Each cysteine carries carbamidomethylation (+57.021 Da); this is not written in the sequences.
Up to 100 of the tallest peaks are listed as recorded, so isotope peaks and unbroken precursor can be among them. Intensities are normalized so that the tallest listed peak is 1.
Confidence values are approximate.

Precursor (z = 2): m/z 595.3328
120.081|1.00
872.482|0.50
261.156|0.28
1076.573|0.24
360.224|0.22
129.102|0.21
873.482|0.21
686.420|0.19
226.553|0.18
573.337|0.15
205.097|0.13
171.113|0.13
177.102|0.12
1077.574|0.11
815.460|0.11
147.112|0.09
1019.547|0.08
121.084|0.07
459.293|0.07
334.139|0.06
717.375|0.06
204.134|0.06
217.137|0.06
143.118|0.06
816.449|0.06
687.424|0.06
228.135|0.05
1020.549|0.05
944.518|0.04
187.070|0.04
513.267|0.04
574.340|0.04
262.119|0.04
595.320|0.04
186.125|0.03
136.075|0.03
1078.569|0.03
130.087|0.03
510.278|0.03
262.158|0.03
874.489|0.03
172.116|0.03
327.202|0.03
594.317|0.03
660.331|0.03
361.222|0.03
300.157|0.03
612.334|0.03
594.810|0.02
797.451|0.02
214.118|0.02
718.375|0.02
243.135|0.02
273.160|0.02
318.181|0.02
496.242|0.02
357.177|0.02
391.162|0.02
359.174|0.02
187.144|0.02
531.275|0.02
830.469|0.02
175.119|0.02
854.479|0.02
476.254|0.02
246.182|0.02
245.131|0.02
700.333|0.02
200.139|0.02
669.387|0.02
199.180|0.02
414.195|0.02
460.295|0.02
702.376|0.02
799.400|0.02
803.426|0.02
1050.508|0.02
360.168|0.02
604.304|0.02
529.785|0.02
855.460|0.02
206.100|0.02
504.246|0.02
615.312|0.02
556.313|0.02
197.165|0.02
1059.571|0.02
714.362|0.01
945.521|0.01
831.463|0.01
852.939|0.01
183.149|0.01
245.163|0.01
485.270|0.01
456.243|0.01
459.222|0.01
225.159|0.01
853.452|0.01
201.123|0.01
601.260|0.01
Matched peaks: y1 (147.112) | y2 (204.134) | y3 (261.156) | y4 (360.224) | y5 (459.293) | y6 (573.337) | y7 (686.420) | y8 (815.460) | y9 (872.482) | y10 (1019.547) | y10^2 (510.278) | y11 (1076.573) | b2 (171.113) | b3 (318.181) | b5 (504.246) | y1-H2O (129.102) | y1-NH3 (130.087) | y2-H2O (186.125) | y6-NH3 (556.313) | y7-NH3 (669.387) | y8-H2O (797.451) | y9-H2O (854.479) | y9-NH3 (855.460) | y11-H2O^2 (529.785) | a2 (143.118) | a5 (476.254) | internal-GF-CO (177.102) | internal-GE (187.070) | internal-LN-CO (200.139) | internal-GF (205.097) | internal-NV (214.118) | internal-LN (228.135) | internal-EL (243.135) | internal-GFG (262.119) | internal-GEL (300.157) | internal-LNV (327.202) | internal-FGE (334.139) | internal-ELN (357.177) | internal-GFGE (391.162) | internal-GELN (414.195) | internal-ELNV (456.243) | imm F (120.081) | imm F 13C (121.084) | b2 13C (172.116) | internal-GF 13C (206.100) | y3 13C (262.158) | y5 13C (460.295) | y6 13C (574.340) | y7 13C (687.424) | y9 13C (873.482) | y9 13C2 (874.489) | y10 13C (1020.549) | y11 13C (1077.574) | y11 13C2 (1078.569)
Proposed sequence: LGFGELNVVGGK
P(correct): 99%
Modifications: none; Theoretical neutral mass: 1188.6503 Da; Backbone bonds with an ion: 11 of 11; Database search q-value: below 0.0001; Source protein: Uncharacterized protein (Ferpe_0079, H9U9P8); Location: 270-281; Protein's organism: Fervidobacterium pennivorans; Order taken from the database: none

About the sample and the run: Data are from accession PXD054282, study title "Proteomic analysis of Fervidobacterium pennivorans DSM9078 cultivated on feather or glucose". Species of origin: Fervidobacterium pennivorans DSM 9078. The sample: strain: DSM 9078; genome: CP003260. Enzyme used for proteolysis: trypsin. Instrument for these spectra: Orbitrap Exploris 480.